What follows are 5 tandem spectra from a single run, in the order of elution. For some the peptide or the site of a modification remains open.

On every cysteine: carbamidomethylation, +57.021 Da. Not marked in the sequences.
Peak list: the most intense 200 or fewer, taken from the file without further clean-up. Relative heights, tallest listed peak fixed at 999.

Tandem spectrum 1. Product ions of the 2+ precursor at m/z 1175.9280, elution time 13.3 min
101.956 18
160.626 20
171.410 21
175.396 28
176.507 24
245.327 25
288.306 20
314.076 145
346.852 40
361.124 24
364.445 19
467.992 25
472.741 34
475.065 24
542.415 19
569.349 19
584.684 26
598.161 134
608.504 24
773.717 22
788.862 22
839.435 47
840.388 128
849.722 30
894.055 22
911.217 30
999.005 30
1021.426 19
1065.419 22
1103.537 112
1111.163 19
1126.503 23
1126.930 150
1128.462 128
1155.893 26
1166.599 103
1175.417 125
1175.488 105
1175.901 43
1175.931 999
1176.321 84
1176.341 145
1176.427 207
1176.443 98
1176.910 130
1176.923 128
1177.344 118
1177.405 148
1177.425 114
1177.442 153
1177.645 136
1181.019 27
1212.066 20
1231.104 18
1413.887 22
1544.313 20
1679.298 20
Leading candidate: no reliable match

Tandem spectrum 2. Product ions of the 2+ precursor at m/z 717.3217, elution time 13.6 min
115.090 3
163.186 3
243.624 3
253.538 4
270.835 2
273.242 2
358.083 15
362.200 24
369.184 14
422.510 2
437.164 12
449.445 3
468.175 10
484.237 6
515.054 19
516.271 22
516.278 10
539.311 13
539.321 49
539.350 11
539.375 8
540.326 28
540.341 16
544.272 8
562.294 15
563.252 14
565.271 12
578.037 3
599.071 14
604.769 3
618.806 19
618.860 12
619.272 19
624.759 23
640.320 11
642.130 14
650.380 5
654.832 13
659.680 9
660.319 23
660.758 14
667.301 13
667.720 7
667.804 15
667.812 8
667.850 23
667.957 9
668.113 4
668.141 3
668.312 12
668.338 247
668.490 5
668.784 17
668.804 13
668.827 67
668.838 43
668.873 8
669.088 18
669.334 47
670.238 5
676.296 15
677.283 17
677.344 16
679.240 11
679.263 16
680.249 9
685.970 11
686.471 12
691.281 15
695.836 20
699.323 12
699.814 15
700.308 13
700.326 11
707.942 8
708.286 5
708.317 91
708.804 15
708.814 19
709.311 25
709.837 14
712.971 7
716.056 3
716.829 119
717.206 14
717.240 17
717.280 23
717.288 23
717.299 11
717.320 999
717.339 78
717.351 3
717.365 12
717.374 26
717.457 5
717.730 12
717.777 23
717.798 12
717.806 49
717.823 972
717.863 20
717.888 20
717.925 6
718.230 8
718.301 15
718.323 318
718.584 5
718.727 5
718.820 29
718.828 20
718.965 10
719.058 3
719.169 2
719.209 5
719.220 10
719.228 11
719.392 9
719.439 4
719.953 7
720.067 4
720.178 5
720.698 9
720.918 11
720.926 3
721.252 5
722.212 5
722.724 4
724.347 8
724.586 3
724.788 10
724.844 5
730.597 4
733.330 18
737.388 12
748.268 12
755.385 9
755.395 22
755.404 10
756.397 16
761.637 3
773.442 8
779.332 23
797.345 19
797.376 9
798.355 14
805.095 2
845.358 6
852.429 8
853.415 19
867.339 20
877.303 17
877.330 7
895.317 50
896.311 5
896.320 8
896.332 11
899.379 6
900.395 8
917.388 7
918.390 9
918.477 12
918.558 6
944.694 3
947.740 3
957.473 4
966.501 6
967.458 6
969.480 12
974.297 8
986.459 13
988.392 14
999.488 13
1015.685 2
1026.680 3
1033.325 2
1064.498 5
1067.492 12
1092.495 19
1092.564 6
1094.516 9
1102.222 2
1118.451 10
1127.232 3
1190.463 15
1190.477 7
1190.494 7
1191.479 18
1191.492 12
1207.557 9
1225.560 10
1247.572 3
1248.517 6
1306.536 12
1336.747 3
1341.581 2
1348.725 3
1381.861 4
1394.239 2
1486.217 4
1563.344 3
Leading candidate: unassigned

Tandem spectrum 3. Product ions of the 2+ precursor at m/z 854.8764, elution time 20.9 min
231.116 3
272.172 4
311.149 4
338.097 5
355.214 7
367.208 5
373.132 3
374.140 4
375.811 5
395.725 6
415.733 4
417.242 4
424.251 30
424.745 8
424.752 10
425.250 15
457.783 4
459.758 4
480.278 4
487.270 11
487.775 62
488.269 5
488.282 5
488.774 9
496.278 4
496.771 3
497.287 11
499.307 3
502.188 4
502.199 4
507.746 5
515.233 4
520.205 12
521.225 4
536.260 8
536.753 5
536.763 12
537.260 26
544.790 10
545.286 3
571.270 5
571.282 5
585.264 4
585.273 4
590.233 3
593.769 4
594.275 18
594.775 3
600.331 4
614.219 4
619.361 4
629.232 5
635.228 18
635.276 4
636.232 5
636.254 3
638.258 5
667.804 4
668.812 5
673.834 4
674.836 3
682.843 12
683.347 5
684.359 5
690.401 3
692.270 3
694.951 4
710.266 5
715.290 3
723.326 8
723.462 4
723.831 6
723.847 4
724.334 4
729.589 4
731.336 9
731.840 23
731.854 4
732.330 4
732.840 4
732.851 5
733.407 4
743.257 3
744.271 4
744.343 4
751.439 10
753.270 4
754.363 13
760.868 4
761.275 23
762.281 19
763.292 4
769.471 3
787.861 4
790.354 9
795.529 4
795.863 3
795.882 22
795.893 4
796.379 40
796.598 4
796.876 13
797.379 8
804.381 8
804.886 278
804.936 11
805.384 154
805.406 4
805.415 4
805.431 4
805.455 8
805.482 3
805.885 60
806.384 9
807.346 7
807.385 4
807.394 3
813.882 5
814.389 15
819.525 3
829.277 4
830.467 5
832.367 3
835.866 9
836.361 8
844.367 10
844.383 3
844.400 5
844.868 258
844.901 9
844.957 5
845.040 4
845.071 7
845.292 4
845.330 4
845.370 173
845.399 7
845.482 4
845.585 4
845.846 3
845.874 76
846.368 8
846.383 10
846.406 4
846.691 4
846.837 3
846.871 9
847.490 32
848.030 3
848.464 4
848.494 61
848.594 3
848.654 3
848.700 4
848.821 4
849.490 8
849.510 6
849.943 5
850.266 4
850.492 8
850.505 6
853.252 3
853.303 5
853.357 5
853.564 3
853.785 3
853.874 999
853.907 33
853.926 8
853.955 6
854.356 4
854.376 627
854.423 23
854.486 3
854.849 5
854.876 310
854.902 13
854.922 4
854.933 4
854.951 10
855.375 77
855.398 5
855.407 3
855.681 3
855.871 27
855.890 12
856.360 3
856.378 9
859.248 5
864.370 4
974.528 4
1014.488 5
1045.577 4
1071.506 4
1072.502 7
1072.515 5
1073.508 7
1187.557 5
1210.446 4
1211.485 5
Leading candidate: unknown

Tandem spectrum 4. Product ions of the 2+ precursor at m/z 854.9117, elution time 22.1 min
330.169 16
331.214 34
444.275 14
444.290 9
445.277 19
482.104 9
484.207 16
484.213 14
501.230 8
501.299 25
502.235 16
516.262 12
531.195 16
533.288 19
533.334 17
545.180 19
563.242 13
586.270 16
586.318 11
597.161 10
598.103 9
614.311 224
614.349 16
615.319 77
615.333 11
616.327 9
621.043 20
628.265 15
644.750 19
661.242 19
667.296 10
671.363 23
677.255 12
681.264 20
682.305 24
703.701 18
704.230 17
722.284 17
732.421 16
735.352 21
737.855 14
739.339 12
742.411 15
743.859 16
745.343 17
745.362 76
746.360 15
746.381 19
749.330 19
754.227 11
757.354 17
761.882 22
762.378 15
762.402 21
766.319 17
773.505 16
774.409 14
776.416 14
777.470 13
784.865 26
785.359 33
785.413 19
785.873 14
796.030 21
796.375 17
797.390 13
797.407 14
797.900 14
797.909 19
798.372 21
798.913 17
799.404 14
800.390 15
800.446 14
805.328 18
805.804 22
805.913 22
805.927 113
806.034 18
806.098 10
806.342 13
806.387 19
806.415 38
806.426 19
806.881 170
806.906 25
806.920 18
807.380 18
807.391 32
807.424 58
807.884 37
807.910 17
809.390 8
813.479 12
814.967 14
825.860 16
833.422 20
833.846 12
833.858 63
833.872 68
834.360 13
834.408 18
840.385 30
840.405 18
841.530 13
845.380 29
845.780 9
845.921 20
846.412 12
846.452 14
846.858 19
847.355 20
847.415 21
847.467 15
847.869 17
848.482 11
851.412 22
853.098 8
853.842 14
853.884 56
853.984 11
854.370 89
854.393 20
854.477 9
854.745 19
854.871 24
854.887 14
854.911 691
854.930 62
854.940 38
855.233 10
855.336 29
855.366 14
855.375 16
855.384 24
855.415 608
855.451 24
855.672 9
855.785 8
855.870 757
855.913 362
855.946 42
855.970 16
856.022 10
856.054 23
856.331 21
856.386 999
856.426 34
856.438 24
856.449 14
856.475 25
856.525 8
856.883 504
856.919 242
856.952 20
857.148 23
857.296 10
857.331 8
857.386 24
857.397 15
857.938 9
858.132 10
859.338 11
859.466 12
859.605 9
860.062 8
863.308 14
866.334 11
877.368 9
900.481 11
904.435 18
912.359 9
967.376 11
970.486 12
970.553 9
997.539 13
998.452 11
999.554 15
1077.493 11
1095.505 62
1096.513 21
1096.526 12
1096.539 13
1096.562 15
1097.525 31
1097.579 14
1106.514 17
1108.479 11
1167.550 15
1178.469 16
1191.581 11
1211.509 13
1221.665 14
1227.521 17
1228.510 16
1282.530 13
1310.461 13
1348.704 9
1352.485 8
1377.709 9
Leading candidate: unidentified

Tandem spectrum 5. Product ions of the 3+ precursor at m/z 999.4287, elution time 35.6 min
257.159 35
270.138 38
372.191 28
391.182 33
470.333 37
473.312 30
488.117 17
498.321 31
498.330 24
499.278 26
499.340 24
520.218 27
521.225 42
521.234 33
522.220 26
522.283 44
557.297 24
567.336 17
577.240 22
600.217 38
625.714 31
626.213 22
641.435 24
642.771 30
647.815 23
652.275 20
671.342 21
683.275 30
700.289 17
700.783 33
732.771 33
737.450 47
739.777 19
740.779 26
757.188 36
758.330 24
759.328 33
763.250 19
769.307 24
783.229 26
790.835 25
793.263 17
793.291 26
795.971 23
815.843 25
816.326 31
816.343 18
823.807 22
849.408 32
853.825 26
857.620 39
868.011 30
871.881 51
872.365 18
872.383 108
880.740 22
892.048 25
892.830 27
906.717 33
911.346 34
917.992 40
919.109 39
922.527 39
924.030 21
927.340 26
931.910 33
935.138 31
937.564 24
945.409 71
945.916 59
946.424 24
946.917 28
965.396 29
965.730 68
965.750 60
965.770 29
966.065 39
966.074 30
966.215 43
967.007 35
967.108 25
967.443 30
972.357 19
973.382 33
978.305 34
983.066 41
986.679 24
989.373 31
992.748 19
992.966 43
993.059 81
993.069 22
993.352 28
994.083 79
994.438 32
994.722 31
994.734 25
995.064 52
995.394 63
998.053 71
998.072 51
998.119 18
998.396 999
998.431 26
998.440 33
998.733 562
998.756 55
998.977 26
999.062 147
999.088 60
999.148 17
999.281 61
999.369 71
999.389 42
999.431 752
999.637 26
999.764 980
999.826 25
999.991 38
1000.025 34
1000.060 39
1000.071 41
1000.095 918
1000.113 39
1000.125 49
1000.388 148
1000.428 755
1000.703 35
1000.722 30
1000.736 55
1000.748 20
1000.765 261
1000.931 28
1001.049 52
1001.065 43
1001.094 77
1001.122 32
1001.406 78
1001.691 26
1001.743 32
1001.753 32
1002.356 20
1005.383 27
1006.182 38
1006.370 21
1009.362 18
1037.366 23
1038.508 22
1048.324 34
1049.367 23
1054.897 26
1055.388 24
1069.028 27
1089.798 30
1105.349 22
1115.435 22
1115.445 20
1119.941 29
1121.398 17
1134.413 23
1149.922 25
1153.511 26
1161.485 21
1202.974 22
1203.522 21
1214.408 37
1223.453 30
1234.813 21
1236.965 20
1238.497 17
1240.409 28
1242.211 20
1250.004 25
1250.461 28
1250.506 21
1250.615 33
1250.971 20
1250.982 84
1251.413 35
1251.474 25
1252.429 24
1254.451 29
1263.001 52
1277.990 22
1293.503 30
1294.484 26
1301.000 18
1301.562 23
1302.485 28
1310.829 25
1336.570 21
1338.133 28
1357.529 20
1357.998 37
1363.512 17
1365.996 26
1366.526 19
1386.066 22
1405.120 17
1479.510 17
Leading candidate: unassigned

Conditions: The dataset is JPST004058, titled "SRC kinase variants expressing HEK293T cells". Material from Homo sapiens was analysed. Lysate digested with EasyPep Mini kit; phosphopeptides enriched with High-Select TiO2 kit; LC-MS/MS. Recorded for this sample: strain: HEK293T; material: cell lysate; extract: TiO2 phosphopeptide enrichment; genotype: GFP only (control). The peptides result from digestion with trypsin.